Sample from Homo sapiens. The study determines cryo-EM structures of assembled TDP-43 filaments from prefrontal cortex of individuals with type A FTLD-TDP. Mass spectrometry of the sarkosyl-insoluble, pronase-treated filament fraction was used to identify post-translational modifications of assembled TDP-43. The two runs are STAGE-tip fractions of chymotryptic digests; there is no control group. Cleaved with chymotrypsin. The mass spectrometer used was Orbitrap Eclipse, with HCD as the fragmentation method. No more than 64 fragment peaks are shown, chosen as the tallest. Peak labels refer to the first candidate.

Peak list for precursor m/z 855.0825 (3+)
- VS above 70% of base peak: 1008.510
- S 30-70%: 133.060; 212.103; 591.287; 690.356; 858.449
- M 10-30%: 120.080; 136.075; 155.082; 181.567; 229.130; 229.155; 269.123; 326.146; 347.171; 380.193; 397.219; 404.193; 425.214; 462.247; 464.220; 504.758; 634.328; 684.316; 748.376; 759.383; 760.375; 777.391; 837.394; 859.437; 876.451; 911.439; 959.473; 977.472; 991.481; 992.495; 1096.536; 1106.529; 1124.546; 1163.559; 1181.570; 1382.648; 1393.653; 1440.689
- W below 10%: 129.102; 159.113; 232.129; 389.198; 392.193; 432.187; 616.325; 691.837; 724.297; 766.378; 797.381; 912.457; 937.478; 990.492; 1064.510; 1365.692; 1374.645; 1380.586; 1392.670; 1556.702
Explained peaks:
120.080: F immonium
133.060: y_1
136.075: Y immonium
155.082: int(GP)
212.103: b_3
232.129: y_2
269.123: b_4
326.146: b_5
380.193: int(IHE)
397.219: a_6
425.214: b_6
462.247: int(PGGIH)
464.220: b_7-H2O
504.758: y_10++
591.287: int(PGGIHE)
634.328: b_9-H2O
691.837: y_14++
748.376: b_11-H2O
766.378: b_11
959.473: b_14-H2O
977.472: b_14
990.492: y_10-H2O
991.481: y_10-NH3
1008.510: y_10
1064.510: b_26-H2O++
1106.529: b_15-H2O
1124.546: b_15
1163.559: b_16-H2O
1181.570: b_16
1374.645: b_19-H2O
1392.670: b_19
Peptide candidates:
1. GGPGGVGGLGGPGGFGPGGYPGGIHEVSVN | 0.90
Mods: none | Molecular formula: C113H167N33O36 | Intensity explained: 57% | Backbone bonds with an ion: 12 of 29 | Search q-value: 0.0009 | Organism: Homo sapiens | Observed mass: 2562.226 Da | Specificity: one end was not made by the enzyme